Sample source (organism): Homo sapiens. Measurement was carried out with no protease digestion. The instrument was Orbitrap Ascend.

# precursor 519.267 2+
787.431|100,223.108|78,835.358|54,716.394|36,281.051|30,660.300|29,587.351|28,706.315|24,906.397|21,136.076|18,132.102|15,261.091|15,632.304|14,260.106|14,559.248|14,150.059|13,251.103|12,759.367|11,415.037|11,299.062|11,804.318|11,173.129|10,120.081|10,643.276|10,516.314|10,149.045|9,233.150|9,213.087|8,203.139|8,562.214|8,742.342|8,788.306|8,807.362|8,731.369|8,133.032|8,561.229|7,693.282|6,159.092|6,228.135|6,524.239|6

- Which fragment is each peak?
  y(4) = 516.314 | y(5) +A = 587.351 | y(6) +E = 716.394 | y(7) +A = 787.431 | b(2) +SY = 251.103 | a(2) = 223.108 | Imm-Y = 136.076

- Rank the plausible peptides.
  {"SYAEALREV": "firm"}

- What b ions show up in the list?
  b2.

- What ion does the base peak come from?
  The peak at m/z 787.431 is assigned to y(7), which represents the last 7 residues (AEALREV), charge 1+.